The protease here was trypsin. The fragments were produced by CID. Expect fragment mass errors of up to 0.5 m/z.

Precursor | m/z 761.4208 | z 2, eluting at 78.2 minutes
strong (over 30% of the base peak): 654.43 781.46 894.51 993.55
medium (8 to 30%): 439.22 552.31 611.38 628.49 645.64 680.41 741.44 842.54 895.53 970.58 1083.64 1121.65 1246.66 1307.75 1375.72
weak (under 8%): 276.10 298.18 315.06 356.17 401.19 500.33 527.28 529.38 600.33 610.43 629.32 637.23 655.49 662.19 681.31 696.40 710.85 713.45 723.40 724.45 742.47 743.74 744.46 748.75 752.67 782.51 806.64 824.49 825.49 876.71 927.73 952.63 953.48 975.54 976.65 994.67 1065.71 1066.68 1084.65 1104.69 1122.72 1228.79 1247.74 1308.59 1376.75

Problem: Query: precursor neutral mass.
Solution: The calculation (m/z − 1.00728) × 2 returns 1520.827 Da.

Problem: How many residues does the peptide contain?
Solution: The peptide has 12 residues.

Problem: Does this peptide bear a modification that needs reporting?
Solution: No, nothing to report.

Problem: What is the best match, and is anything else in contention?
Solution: TLWQVLTQLYEK
How sure: secure

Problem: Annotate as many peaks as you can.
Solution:
mz,ion
276.10,y2
439.22,y3
552.31,y4
680.41,y5
781.46,y6
894.51,y7
993.55,y8
1121.65,y9
1307.75,y10
654.43,y10^2
401.19,b3
529.38,b4
628.49,b5
741.44,b6
842.54,b7
970.58,b8
1083.64,b9
1246.66,b10
1375.72,b11
975.54,y8-H2O
976.65,y8-NH3
1104.69,y9-NH3
645.64,y10-H2O^2
610.43,b5-H2O
611.38,b5-NH3
723.40,b6-H2O
824.49,b7-H2O
952.63,b8-H2O
1065.71,b9-H2O
1228.79,b10-H2O
600.33,a5
629.32,b5 isotope
681.31,y5 isotope
742.47,b6 isotope
782.51,y6 isotope
895.53,y7 isotope
994.67,y8 isotope
1084.65,b9 isotope
1122.72,y9 isotope
1247.74,b10 isotope
1308.59,y10 isotope
1376.75,b11 isotope

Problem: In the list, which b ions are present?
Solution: b3, b4, b5, b6, b7, b8, b9, b10 and b11.